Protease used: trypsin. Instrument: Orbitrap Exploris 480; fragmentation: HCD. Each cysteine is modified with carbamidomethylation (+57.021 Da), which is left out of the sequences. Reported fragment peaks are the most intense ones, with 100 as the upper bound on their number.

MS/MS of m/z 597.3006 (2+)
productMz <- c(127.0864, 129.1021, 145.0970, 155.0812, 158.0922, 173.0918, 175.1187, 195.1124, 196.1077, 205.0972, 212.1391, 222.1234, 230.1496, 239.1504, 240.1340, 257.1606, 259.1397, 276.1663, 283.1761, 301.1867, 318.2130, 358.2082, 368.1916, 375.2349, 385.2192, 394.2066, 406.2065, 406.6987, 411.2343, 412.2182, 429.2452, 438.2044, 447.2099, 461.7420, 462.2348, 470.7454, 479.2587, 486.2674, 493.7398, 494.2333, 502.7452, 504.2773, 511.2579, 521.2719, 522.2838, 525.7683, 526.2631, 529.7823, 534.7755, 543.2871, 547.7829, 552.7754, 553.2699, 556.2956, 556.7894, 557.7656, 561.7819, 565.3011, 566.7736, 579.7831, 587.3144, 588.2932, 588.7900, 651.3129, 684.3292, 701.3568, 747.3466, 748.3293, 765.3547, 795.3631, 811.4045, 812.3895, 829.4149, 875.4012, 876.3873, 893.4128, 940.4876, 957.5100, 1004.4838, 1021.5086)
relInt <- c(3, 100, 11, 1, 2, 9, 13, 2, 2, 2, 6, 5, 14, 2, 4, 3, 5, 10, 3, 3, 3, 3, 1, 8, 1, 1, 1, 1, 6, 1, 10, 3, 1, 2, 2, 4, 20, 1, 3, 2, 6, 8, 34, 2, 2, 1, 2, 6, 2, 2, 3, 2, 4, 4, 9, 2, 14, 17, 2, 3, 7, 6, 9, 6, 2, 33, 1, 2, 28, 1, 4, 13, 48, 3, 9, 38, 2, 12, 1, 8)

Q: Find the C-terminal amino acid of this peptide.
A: Arginine [R].

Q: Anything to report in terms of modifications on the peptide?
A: Yes, it is modified: oxidation on M6.

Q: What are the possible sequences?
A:
1. ATKQNM(ox)EVTR - 99%

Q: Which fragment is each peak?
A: a2 = 145.10, b2-18 = 155.08, y1-17 = 158.09, b2 = 173.09, y1 = 175.12, internal-TK-18 = 212.14, internal-TK = 230.15, internal-KQ = 257.16, y2-17 = 259.14, y2 = 276.17, b3-18 = 283.18, b3 = 301.19, y3-17 = 358.21, y3 = 375.23, b4-18 = 411.23, b4-17 = 412.22, b4 = 429.25, y7-18(2+) = 438.20, y7(2+) = 447.21, y8-64(2+) = 479.26, y4-18 = 486.27, y8-17(2+) = 502.75, y4 = 504.28, y8(2+) = 511.26, b5-17 = 526.26, y9-64(2+) = 529.78, b5 = 543.29, y9-18(2+) = 552.78, y9-17(2+) = 553.27, y9(2+) = 561.78, precursor-64(2+) = 565.30, y5-64 = 587.31, precursor-18(2+) = 588.29, precursor-17(2+) = 588.79, y5 = 651.31, y6-64 = 701.36, y6-18 = 747.35, y6-17 = 748.33, y6 = 765.35, y7-64 = 829.41, y7-18 = 875.40, y7-17 = 876.39, y7 = 893.41, y8-64 = 957.51, y8-17 = 1004.48, y8 = 1021.51

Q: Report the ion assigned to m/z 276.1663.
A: The peak at m/z 276.1663 comes from y2, that is, the last 2 residues (TR), charge 1+.

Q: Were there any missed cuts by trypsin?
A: 1 missed: after K3.